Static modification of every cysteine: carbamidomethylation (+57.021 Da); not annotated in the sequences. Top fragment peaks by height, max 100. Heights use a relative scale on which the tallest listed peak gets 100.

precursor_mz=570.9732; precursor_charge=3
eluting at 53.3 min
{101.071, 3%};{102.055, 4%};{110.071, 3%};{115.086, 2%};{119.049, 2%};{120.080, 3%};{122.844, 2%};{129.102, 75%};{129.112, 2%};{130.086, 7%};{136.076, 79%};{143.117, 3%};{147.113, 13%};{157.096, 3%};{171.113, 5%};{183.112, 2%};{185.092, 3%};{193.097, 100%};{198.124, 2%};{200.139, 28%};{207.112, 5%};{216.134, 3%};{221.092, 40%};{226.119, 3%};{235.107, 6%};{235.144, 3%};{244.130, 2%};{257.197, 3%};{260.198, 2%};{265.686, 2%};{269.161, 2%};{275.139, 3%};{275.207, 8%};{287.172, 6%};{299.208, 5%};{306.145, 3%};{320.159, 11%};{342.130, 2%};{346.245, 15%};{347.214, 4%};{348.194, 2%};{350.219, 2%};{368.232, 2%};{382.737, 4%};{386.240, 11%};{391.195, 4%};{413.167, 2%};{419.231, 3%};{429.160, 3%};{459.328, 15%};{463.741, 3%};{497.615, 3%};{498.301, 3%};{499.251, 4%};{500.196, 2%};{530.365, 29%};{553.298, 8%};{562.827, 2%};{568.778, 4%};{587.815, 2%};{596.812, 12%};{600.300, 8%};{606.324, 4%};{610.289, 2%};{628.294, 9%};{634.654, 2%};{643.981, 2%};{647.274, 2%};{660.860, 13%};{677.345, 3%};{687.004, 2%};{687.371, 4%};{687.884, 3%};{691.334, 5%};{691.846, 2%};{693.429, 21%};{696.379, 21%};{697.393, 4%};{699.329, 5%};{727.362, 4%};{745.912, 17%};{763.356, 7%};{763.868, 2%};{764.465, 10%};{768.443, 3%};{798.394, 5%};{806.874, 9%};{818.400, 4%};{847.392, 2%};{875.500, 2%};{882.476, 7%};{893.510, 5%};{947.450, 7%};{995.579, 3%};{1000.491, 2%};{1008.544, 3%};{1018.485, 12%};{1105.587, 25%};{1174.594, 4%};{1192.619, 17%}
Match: GYVAKSPDEAYAIAKK
Probability correct: 0.99
Alternative assignments: none found
Mods: none | Chemical formula: C78H123N19O24 | Precursor error: -0.6 ppm | Bond coverage: 14 of 15 | Protein: Succinate--CoA ligase [ADP-forming] subunit beta, mitochondrial (SUCLA2, Q9P2R7) | Order not shown by the fragments: G1-Y2
Identified fragments:
102.055: imm. E
129.102: y1-H2O
130.086: y1-NH3
136.076: imm. Y
143.117: VA-CO internal
147.113: y1
157.096: SP-CO internal
171.113: VA internal
185.092: SP internal
193.097: a2
198.124: KS-H2O internal
200.139: AK internal
207.112: AY-CO internal
216.134: KS internal
221.092: b2
235.107: AY internal
257.197: y2-H2O
265.686: y5(2+)
269.161: AKS-H2O internal
275.207: y2
287.172: AKS internal
299.208: VAK internal
306.145: AYA internal
320.159: b3
342.130: PDE internal
346.245: y3
347.214: y6(2+)
348.194: YAI internal
382.737: y7(2+)
386.240: VAKS internal
391.195: b4
413.167: PDEA internal
419.231: AYAI internal
429.160: SPDE internal
459.328: y4
530.365: y5
553.298: y10(2+)
596.812: y11(2+)
606.324: b6
660.860: y12(2+)
687.371: y13-H2O(2+)
693.429: y6
696.379: y13(2+)
745.912: y14(2+)
764.465: y7
818.400: b8
875.500: y8-H2O
893.510: y8
947.450: b9
1008.544: y9
1018.485: b10
1105.587: y10
1192.619: y11

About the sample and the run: Source species: Homo sapiens. Experimental condition: material: brain; extract: sarkosyl-insoluble fraction; clinical group: Parkinson's disease; method: label-free LC-MS/MS, Q Exactive Plus. Proteolysis was carried out with trypsin. Fragmentation method: HCD.